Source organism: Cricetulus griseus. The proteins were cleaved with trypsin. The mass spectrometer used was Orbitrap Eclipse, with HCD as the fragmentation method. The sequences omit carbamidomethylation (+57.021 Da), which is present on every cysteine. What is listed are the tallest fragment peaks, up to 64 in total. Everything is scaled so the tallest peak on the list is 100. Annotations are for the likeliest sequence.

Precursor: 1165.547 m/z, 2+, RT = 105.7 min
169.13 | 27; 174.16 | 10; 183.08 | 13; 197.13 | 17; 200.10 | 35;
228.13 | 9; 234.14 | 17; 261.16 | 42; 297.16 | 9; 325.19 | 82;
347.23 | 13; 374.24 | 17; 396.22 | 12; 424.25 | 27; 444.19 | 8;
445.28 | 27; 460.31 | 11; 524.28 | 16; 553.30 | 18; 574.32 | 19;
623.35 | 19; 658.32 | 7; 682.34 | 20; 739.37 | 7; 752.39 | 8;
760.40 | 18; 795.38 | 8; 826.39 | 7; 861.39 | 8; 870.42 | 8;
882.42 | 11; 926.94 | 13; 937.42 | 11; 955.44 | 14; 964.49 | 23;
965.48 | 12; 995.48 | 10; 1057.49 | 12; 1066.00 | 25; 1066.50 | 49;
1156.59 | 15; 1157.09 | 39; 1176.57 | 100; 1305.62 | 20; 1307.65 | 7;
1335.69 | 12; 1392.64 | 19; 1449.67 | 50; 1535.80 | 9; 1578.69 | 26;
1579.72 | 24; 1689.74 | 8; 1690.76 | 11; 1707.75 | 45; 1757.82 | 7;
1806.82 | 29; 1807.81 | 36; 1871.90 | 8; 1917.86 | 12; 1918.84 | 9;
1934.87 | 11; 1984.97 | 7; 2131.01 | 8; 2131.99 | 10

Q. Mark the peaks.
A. {"169.13": "internal PV-CO", "183.08": "b2-NH3", "197.13": "internal PV", "200.10": "b2", "228.13": "internal VQ", "261.16": "y3", "297.16": "b3", "325.19": "internal QPV", "374.24": "y4", "396.22": "b4", "424.25": "internal PVQV", "445.28": "y5", "524.28": "b5", "553.30": "internal PVQVE", "574.32": "y6", "623.35": "b6", "682.34": "internal PVQVEE", "752.39": "b7", "760.40": "y7", "964.49": "y9", "1057.49": "y20-NH3++", "1066.00": "y20++", "1066.50": "y20++ M+1", "1176.57": "y11", "1305.62": "y12", "1392.64": "y13", "1449.67": "y14", "1578.69": "y15", "1689.74": "y16-H2O", "1690.76": "y16-H2O M+1", "1707.75": "y16", "1806.82": "y17", "1807.81": "y17 M+1", "1917.86": "y18-NH3", "1934.87": "y18", "2131.01": "y20"}

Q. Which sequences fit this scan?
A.
- AQPVQVEEGSEPDGFWEALGGK (0.99)

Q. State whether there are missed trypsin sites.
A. No, none.